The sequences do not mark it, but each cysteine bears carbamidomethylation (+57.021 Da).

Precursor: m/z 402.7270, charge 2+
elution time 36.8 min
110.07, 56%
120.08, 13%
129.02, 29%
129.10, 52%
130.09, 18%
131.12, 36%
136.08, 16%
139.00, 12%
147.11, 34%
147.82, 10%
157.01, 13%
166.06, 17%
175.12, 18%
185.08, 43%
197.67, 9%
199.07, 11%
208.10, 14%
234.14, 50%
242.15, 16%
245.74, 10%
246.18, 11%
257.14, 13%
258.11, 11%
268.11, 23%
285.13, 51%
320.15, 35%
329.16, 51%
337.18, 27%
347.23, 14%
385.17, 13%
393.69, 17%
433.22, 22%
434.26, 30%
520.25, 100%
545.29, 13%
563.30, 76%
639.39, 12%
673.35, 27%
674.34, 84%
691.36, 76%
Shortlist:
#1 IQESLSK 99%
Modifications: none
Elemental formula: C34H61N9O13
Monoisotopic mass: 803.4389 Da
Mass error: +0.7 ppm
Matched intensity: 44%
Bond coverage: 6 of 6
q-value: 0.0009
Measured neutral mass: 803.439 Da
Order not fixed by the main ion series: none
Peak labels:
* 674.34 = y6-NH3
* 691.36 = y6
* 563.30 = y5
* 129.10 = y1-H2O
* 234.14 = y2
* 147.11 = y1
* 434.26 = y4
* 673.35 = y6-H2O
* 337.18 = y6-H2O^2+
* 130.09 = y1-NH3
* 242.15 = b2
* 347.23 = y3
* 545.29 = y5-H2O

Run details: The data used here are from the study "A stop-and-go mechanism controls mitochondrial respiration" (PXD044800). The sample comes from Saccharomyces cerevisiae. Conditions of this sample: material: mitochondria. The proteins underwent trypsin digestion. Analysis was carried out on Orbitrap Exploris 480.